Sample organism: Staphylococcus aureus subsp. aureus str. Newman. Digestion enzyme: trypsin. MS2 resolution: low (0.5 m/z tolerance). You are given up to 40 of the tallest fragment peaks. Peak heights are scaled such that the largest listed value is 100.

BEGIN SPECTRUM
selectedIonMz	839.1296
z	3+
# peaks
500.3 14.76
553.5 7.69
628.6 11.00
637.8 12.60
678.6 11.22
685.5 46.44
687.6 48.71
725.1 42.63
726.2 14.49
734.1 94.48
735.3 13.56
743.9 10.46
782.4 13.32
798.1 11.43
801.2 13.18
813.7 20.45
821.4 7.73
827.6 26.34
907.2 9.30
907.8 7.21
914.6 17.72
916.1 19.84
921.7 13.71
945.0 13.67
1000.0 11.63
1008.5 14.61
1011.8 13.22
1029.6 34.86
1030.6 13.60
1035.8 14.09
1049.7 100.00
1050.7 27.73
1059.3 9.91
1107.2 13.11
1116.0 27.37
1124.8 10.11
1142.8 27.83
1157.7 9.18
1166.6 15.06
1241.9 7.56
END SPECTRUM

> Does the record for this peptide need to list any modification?
Yes. Mods: a heavy SILAC label on R22.

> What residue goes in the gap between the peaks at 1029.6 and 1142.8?
The gap equals 113.2 and corresponds to leucine or isoleucine (L/I), which has a residue mass of 113.1.

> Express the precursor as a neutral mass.
Neutral mass = 3 × (m/z − 1.00728) = 2514.367 Da.

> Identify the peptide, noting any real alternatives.
* TIELHITLQPQVLDTQGQTLTR[Label:13C(6)15N(4)] (almost certain, 99%)

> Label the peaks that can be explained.
1049.7 is b9, 734.1 is y13(2+), 687.6 is b12(2+), 685.5 is y6, 725.1 is y19(3+) or y13-H2O(2+), 1029.6 is y9, 1142.8 is y10, 1050.7 is b9 M+1, 1116.0 is b20(2+), 813.7 is y7, 916.1 is b16(2+), 914.6 is y8, 1166.6 is b21(2+), 500.3 is y4, 1008.5 is b18(2+), 921.7 is b8, 1030.6 is y9 M+1, 637.8 is b11(2+), 798.1 is y14(2+), 678.6 is b12-H2O(2+), 628.6 is y5, 743.9 is b13(2+), 1124.8 is y10-H2O, 1059.3 is b19(2+), 907.2 is b16-H2O(2+), 1241.9 is y11

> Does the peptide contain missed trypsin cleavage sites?
No site was missed.

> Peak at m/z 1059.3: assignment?
That peak, m/z 1059.3, is b19(2+): the first 19 residues (TIELHITLQPQVLDTQGQT), charge 2+.